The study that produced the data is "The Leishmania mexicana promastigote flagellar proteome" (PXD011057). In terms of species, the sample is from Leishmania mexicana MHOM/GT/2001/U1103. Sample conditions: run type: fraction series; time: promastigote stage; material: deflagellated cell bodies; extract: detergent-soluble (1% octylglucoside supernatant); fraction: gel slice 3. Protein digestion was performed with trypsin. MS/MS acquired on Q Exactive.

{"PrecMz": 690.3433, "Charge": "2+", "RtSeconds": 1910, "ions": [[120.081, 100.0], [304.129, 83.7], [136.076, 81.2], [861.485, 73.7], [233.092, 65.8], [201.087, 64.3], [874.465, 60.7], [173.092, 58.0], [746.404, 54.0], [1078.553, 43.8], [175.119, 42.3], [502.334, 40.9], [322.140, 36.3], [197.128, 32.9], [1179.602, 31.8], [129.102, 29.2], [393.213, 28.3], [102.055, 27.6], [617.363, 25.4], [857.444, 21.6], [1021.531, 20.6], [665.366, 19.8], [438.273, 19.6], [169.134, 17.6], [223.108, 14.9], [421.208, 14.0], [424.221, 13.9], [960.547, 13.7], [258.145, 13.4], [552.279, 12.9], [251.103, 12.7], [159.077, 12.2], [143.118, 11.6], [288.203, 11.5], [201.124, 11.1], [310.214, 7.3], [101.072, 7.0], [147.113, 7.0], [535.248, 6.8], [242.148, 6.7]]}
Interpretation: AETGFQEDTLLR
Match probability: 0.99
Modified residues: none | Monoisotopic mass: 1378.6729 Da | Share of listed intensity explained: 50% | Bond coverage: 9 of 11 | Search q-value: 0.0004 | Neutral mass: 1378.672 Da | Order taken from the database: A1-E2, T9-L10
Assigned peaks: {"120.081": "immonium F", "201.087": "b2", "874.465": "y7", "173.092": "a2", "746.404": "y6", "1078.553": "y9", "175.119": "y1", "502.334": "y4", "1179.602": "y10", "102.055": "immonium E", "617.363": "y5", "857.444": "y7-NH3", "1021.531": "y8", "159.077": "int TG", "288.203": "y2", "101.072": "immonium Q"}
Probable co-eluting peptide: YSAVVPVIQYNK (2+, m/z 690.88): y1 147.113, b2 251.103, b3 322.140, b4 421.208, y3 424.221, y4 552.279, y5 665.366, y7 861.485, y8 960.547